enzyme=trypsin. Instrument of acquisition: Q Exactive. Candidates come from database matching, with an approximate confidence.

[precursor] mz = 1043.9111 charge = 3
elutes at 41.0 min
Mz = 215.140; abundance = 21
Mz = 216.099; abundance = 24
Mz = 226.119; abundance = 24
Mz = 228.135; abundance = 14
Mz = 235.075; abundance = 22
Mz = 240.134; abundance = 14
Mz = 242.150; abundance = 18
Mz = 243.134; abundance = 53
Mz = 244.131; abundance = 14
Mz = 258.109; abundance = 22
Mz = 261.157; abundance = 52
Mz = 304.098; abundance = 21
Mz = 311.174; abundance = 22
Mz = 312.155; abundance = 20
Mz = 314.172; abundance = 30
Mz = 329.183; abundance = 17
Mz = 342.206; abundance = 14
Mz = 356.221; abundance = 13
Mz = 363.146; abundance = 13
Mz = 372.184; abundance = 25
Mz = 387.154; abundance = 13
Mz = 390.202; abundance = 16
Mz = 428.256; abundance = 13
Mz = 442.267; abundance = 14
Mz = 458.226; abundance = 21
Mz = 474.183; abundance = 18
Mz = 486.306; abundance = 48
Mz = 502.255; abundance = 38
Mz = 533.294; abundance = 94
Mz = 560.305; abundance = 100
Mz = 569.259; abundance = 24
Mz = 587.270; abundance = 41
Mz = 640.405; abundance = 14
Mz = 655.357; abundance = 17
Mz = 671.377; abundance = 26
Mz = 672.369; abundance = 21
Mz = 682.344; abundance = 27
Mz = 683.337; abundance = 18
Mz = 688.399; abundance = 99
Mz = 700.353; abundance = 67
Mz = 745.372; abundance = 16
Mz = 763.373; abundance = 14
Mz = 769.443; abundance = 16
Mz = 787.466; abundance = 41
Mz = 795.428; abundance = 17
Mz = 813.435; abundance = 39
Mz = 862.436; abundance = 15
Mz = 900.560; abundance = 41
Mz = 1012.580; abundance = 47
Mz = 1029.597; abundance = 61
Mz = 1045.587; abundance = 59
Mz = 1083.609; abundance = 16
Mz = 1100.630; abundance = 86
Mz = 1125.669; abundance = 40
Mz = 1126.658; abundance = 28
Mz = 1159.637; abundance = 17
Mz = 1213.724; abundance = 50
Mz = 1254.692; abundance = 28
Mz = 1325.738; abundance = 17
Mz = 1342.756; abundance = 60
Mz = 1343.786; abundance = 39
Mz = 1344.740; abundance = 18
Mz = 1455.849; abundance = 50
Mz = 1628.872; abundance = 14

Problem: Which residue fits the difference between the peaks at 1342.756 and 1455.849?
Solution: Subtraction gives 113.093, which matches the residue mass of leucine or isoleucine (L/I) (113.084).

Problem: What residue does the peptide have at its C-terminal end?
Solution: Lysine (K)

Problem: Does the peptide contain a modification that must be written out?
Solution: Yes, record oxidation on M13.

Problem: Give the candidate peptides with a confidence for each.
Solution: LSQEELIKAIESM(+15.99)SVLELAELVKGLENK
Probability: 0.99

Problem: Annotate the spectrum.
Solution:
215.14	internal-EL-CO
216.10	internal-SQ
235.08	internal-SM(+15.99)
243.13	internal-EL
244.13	y2-NH3
258.11	internal-QE
261.16	y2
311.17	b3-H2O
312.16	b3-NH3
314.17	internal-AIE
329.18	b3
342.21	internal-VLE
356.22	internal-ELI
372.18	y3-H2O
387.15	internal-QEE
390.20	y3
442.27	y8-NH3^2+
458.23	b4
474.18	internal-SQEE
560.31	y5
569.26	b5-H2O
587.27	b5
671.38	b12^2+
682.34	b6-H2O
683.34	b6-NH3
688.40	y6
700.35	b6
769.44	y7-H2O
787.47	y7
795.43	b7-H2O
813.44	b7
900.56	y8
1012.58	b9
1029.60	y9
1083.61	y10-NH3
1100.63	y10
1125.67	b10
1213.72	y11
1254.69	b11
1325.74	y12-NH3
1342.76	y12
1455.85	y13